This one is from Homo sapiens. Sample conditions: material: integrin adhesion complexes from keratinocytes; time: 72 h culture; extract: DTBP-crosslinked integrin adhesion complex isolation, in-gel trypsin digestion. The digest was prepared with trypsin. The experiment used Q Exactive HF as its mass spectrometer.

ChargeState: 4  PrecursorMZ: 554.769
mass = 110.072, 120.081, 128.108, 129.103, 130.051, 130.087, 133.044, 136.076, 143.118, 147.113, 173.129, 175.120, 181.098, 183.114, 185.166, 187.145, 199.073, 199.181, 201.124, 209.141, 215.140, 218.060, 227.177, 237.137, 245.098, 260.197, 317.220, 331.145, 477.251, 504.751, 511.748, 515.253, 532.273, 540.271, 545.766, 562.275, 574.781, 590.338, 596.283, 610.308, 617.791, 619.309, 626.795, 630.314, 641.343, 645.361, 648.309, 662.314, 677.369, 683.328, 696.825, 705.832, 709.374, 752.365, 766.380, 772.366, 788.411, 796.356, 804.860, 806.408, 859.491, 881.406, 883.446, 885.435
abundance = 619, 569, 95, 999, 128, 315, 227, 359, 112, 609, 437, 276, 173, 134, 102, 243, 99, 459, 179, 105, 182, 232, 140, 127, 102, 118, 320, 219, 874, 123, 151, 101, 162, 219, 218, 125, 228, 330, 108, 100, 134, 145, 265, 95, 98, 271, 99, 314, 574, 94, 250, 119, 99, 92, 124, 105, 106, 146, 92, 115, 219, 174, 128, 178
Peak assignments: 147.11 [y1], 260.20 [y2], 317.22 [y3], 477.25 [y4], 590.34 [y5], 677.37 [y6], 806.41 [y7], 245.10 [b2], 885.44 [b7], 511.75 [b8(2+)], 562.28 [b9(2+)], 626.80 [b10(2+)], 662.31 [b11(2+)], 705.83 [b12(2+)], 129.10 [y1-H2O], 130.09 [y1-NH3], 181.10 [b2-CH4SO], 617.79 [b10-H2O(2+)], 696.83 [b12-H2O(2+)], 804.86 [b14-H2O(2+)], 173.13 [internal SL-CO], 183.11 [internal SL-H2O], 201.12 [internal SL], 209.14 [internal HV-CO], 218.06 [internal C(cam)G], 237.14 [internal HV], 331.15 [internal LC(cam)G], 110.07 [imm. H], 133.04 [imm. C(cam)], 136.08 [imm. Y]
Matches:
  M(ox)PHVQYIHTEASESLC(cam)GLK 99%
Modifications: oxidation on M1 and carbamidomethylation on C16
Chemical formula: C95H150N26O31S2
Source protein: Metalloproteinase inhibitor 3 (TIMP3, P35625)
Species: Homo sapiens
Neutral mass: 2215.047 Da
Stretches of unproven order: M1-P2, H3-I7